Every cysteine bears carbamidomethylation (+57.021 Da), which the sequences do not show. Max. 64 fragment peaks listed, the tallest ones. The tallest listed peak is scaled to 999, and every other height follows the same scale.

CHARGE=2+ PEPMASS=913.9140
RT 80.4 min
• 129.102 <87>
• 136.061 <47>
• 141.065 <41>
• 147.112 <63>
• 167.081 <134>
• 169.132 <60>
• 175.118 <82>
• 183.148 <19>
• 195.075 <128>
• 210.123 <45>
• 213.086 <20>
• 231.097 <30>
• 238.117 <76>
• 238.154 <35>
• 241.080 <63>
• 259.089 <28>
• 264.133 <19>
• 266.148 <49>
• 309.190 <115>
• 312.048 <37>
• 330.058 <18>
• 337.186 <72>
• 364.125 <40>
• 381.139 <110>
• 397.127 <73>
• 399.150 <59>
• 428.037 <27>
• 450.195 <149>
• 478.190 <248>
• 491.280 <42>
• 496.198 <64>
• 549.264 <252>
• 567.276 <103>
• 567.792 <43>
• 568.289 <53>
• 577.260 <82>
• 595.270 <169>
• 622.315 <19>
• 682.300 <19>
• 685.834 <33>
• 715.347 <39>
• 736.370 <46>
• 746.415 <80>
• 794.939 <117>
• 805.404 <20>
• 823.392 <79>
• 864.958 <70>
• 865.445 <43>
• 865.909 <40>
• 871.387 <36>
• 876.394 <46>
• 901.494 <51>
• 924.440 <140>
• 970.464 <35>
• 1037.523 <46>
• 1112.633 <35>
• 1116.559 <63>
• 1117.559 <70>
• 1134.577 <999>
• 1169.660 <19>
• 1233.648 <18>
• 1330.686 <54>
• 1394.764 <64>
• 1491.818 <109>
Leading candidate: EEAS(+79.97)PVPLTSNMGSTVK (prob. 0.99)
PTMs: phosphorylation on S4; Formula: C73H124N19O31PS; Matched intensity: 44%; Backbone bonds with an ion: 11 of 16; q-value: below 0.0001; Observed mass: 1825.813 Da; Stretches of unproven order: A3-S4, G13-V16
Annotated peaks: y1 +K = 147.112 | y5 = 491.280 | y6 +M = 622.315 | y7 +N = 736.370 | y8 +S = 823.392 | y9 +T = 924.440 | y10 +L = 1037.523 | y11 +P = 1134.577 | y11++ = 567.792 | y12 +V = 1233.648 | y13 +P = 1330.686 | b2 +EE = 259.089 | y1-H2O = 129.102 | y11-H2O = 1116.559 | y11-NH3 = 1117.559 | b2-H2O = 241.080 | b4-H3PO4 = 399.150 | b5-H3PO4 = 496.198 | b6-H3PO4 = 595.270 | b8-H3PO4 = 805.404 | a2 = 231.097 | internal-S(+79.97)PV = 364.125 | y11++ 13C = 568.289

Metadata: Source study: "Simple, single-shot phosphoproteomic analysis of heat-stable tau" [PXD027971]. Organisms in this study: Macaca mulatta and Rattus norvegicus. Conditions of this sample: material: dorsolateral prefrontal cortex; time: 25.3 years of age; age group: aged; extract: heat-stable fraction, TiO2 phosphopeptide enrichment. The digesting enzyme was trypsin. The instrument in this experiment was Q Exactive.